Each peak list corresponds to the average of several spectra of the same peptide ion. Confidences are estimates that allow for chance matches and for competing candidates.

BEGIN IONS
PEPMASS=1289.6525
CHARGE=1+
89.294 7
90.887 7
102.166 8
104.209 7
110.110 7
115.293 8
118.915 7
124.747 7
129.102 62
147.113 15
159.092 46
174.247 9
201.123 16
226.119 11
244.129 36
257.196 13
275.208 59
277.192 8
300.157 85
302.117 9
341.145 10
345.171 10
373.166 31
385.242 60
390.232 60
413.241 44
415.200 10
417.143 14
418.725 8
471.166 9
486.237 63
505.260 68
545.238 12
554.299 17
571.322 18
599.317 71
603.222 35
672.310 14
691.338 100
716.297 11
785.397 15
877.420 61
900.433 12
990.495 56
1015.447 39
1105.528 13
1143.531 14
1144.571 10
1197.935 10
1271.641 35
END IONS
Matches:
1) LADIWWDDKK	0.99
Mods: none; Chemical formula: C61H88N14O17; Calculated monoisotopic mass: 1288.6452 Da; Order not shown by the fragments: L1-A2
Fragment annotation: 691.338 y5, 300.157 b3, 599.317 b5, 505.260 y4, 486.237 int. ADIW, 129.102 y1-H2O, 877.420 y6, 390.232 y3, 385.242 a4, 275.208 y2, 990.495 y7, 159.092 W immonium, 413.241 b4, 1015.447 b8, 244.129 int. DK, 603.222 int. WWDD, 1271.641 prec-H2O, 373.166 int. WW, 571.322 a5, 147.113 y1, 785.397 b6, 417.143 int. WDD, 1143.531 b9, 1105.528 y8, 257.196 y2-H2O, 900.433 b7, 545.238 int. WDDK, 345.171 int. WW-CO, 415.200 int. DIW, 302.117 int. WD

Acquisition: Dissociation method: HCD.